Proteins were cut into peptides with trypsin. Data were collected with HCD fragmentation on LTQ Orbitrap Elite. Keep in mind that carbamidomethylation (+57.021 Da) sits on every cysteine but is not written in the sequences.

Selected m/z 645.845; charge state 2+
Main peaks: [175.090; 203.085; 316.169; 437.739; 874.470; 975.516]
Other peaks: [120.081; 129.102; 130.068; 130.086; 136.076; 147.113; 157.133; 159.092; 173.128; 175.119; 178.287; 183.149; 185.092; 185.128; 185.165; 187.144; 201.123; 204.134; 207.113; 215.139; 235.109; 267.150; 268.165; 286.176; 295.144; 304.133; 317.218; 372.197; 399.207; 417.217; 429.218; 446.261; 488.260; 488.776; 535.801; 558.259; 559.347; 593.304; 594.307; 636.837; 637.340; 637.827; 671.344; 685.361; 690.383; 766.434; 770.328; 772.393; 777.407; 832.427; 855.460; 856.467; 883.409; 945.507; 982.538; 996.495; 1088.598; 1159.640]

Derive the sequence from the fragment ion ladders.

The neutral mass calculated from the precursor m/z 645.845 and charge 2+ is 1289.675 Da.

y series read C-terminus first; origin at water plus a proton (19.018):
y1 147.113: +128.095 = K
y2 204.134: +57.021 = G
y3 317.218: +113.084 = L/I
y4 446.261: +129.043 = E
y5 559.347: +113.086 = L/I
y6 690.383: +131.036 = M
y8 874.470: +184.087 = perhaps P + S (order unknown)
y9 975.516: +101.046 = T
y10 1088.598: +113.082 = L/I
y11 1159.640: +71.042 = A
MH+ - last y ion: 131.04 = M

b series read N-terminus first; origin at a proton (1.007):
b2 203.085: +202.078 = perhaps A + M, or D + S, or T + T (order unknown)
b3 316.169: +113.084 = L/I
b4 417.217: +101.048 = T

Combined: MALT(184.087 Da)MLELGK. These steps give only the mass of each gap. Leu and Ile weigh the same, so both are written L.

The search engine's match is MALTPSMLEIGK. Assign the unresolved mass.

PS accounts for the 184.087 gap (calc. 184.085).
The peptide's calculated mass is 1289.672 Da.

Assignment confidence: 99%
Annotated peaks: y8 = 874.470, b2 = 203.085, a2 = 175.090, y9 = 975.516, b3 = 316.169, y8^2 = 437.739, int LT = 215.139, b4 = 417.217, y1-H2O = 129.102, y10 = 1088.598, int PSMLE = 558.259, int PSMLEI = 671.344, int LT-CO = 187.144, y2 = 204.134, int ALT = 286.176, y3 = 317.218, int AL-CO = 157.133, y9^2 = 488.260, b4-H2O = 399.207, p-H2O^2+i = 637.340, y4 = 446.261, y1 = 147.113, y11 = 1159.640, y10-H2O^2 = 535.801, p-H2O^2 = 636.837, int AL = 185.128, y5 = 559.347, int PSML = 429.218, int ALT-H2O = 268.165, y8-H2O = 856.467, y6 = 690.383, y1-NH3 = 130.086, int PS = 185.092